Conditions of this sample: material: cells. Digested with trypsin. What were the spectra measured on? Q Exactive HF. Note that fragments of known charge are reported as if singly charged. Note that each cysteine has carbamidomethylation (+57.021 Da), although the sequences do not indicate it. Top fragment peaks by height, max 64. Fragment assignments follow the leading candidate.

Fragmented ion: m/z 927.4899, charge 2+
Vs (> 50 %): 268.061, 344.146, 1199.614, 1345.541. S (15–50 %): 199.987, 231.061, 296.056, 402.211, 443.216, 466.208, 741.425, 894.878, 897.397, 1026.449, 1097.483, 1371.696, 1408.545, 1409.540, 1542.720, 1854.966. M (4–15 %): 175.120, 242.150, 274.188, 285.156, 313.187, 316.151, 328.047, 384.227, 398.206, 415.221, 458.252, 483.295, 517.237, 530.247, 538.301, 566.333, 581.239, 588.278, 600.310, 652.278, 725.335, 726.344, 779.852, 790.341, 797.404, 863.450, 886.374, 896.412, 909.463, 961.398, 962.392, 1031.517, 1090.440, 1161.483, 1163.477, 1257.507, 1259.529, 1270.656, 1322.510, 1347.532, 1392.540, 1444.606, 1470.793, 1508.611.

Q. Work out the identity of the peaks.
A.
175.12 y1
242.15 b3
313.19 b4
384.23 b5
458.25 y3
483.30 b6
566.33 b7-H2O
600.31 y10^2
797.40 y6
1031.52 y8
1199.61 y10
1270.66 y11
1371.70 y12

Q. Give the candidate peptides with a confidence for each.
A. AVAAAVTAPAPHHTTPWR, 0.99

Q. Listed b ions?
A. b3, b4, b5 and b6.